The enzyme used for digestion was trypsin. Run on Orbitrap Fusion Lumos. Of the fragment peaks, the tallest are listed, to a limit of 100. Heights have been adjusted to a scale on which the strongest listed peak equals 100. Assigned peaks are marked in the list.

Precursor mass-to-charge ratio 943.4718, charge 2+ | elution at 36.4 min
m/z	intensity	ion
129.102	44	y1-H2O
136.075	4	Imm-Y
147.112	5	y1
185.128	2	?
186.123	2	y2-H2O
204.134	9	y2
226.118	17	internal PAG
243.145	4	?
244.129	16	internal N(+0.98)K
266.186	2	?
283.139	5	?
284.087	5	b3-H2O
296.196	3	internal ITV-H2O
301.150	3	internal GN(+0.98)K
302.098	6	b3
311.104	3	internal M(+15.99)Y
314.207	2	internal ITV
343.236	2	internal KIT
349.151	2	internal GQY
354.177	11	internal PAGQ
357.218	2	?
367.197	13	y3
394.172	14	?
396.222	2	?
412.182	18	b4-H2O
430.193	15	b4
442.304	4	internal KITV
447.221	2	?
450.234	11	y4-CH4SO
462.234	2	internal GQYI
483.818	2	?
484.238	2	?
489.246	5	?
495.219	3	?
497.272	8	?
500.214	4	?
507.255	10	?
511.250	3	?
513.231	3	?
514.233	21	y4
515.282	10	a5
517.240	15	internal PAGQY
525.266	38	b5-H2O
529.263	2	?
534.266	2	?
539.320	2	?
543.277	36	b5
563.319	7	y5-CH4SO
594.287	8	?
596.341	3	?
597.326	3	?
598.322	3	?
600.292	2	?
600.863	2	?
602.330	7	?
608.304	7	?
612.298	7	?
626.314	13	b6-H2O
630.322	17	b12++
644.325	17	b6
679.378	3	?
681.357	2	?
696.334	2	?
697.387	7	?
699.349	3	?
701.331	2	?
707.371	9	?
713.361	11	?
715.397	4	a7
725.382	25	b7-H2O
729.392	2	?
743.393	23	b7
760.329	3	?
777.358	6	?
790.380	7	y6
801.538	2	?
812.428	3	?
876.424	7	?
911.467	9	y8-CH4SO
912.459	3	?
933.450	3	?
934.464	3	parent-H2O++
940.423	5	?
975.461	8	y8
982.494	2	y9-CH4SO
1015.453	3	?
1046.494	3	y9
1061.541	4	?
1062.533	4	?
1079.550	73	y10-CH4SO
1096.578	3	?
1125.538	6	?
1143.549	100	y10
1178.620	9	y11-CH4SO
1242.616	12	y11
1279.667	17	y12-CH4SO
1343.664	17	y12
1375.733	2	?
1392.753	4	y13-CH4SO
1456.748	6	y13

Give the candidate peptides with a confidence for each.
EGN(+0.98)KITVPAGQYIM(+15.99)YGK
Assignment confidence: high